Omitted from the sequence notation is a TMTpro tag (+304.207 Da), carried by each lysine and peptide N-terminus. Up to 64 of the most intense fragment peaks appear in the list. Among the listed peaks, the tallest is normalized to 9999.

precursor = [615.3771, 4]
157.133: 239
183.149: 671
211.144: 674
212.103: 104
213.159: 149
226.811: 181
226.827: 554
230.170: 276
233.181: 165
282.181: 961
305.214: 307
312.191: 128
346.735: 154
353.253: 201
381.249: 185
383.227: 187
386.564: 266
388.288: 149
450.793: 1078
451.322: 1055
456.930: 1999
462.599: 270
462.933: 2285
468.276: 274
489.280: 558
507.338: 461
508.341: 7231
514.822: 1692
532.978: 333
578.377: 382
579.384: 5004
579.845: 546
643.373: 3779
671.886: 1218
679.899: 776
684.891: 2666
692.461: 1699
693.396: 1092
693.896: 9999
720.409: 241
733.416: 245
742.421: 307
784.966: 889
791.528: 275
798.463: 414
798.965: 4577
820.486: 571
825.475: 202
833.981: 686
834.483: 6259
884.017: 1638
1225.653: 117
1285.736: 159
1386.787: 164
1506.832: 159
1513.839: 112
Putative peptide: YKQEQTPLAVIAGK (very strong)
Mods: only the fixed ones
Share of listed intensity explained: 70%
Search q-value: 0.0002
Measured neutral mass: 2457.479 Da
Explained peaks:
ion	m/z
internal PL-CO	183.149
internal PL	211.144
internal VI	213.159
internal PLA	282.181
whole tag	305.214
internal TPL	312.191
y4++	346.735
internal PLAV	381.249
internal TPLA	383.227
b2++	450.793
y1	451.322
b1	468.276
y2	508.341
b3++	514.822
y9-H2O++	578.377
b5++	643.373
b6-H2O++	684.891
y4	692.461
b6++	693.896
b7-H2O++	733.416
b7++	742.421
y5	791.528
b8++	798.965
b9-H2O++	825.475
b9++	834.483
b10++	884.017
b5	1285.736
b6	1386.787

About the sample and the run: Cleavage enzyme: trypsin. Source instrument: Orbitrap Fusion Lumos.